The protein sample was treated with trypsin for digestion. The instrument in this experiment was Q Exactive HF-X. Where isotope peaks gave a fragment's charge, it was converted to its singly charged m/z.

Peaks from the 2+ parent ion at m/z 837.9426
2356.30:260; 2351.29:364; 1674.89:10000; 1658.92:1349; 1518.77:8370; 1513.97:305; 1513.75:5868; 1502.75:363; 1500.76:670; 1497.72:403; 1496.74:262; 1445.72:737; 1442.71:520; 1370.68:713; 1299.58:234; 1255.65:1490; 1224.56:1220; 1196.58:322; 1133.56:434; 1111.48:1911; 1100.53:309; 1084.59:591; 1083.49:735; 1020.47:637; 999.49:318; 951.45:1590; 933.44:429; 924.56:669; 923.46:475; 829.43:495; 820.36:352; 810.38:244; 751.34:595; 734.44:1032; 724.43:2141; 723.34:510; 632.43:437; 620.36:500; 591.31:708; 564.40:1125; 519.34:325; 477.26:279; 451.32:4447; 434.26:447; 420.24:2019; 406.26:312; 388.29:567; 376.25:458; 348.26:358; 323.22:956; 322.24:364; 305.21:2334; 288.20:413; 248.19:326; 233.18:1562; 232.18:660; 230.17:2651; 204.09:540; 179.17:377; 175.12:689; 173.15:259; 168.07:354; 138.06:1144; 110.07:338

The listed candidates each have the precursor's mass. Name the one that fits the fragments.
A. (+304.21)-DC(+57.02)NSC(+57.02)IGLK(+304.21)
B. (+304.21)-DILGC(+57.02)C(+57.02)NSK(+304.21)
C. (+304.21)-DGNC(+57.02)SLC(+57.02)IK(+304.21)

The peptide is (+304.21)-DGNC(+57.02)SLC(+57.02)IK(+304.21) (C). Totals of matched b and y ions: 6 for A, 4 for B and 13 for C.

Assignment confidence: firm, 99%
Annotation: [(305.21, "intact tag"), (420.24, "b1"), (451.32, "y1"), (477.26, "b2"), (564.40, "y2"), (591.31, "b3"), (723.34, "a4"), (724.43, "y3"), (751.34, "b4"), (820.36, "b5-H2O"), (829.43, "precursor-NH3++"), (923.46, "a6"), (924.56, "y5"), (933.44, "b6-H2O"), (951.45, "b6"), (1083.49, "a7"), (1084.59, "y6"), (1111.48, "b7"), (1196.58, "a8"), (1224.56, "b8"), (1255.65, "y8"), (1674.89, "precursor")]